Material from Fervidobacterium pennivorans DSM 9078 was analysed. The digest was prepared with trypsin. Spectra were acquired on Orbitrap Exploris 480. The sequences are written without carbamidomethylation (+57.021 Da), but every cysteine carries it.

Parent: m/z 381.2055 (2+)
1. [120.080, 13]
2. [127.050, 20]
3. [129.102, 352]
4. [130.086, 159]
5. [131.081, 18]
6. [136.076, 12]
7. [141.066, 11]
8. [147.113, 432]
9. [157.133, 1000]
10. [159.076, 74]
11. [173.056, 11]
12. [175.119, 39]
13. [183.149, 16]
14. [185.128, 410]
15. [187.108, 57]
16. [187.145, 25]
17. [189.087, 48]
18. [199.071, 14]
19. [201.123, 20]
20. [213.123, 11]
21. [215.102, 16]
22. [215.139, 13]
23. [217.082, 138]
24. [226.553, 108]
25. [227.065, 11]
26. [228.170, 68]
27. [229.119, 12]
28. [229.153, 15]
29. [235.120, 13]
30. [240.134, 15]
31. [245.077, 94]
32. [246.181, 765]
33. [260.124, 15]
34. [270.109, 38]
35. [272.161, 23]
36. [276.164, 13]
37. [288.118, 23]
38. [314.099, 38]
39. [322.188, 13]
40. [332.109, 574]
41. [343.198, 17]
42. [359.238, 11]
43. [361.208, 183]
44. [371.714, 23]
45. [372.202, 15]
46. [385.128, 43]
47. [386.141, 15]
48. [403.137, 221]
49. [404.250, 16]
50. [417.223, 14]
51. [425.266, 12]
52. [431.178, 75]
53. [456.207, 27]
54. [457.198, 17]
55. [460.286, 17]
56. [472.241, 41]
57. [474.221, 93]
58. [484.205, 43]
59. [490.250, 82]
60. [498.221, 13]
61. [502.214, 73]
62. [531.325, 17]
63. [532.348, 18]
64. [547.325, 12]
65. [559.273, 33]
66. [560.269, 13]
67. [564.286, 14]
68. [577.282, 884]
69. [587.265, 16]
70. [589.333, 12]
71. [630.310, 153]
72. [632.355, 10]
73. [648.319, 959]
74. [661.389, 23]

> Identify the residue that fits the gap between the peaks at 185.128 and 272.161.
Subtraction gives 87.033, which matches the residue mass of serine (S) (87.032).

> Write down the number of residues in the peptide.
Its length is 7 residues.

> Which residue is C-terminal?
Lysine, written K.

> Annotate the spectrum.
ion	m/z
y1-H2O	129.102
y1-NH3	130.086
AS-CO internal	131.081
AS-H2O internal	141.066
y1	147.113
a2	157.133
AS internal	159.076
b2	185.128
DV-CO internal	187.108
SE-CO internal	189.087
SE-H2O internal	199.071
DV internal	215.102
SE internal	217.082
ED-H2O internal	227.065
y2-H2O	228.170
y2-NH3	229.153
ED internal	245.077
y2	246.181
ASE-H2O internal	270.109
b3	272.161
ASE internal	288.118
SED-H2O internal	314.099
SED internal	332.109
y3-H2O	343.198
y3	361.208
p-H2O^2	372.202
SEDV internal	431.178
y4-H2O	472.241
y4	490.250
b5-H2O	498.221
y5-H2O	559.273
y5	577.282
y6-H2O	630.310
y6	648.319

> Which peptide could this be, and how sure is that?
LASEDVK - firm

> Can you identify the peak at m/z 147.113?
m/z 147.113 is due to y1, that is, the last residue (K), charge 1+.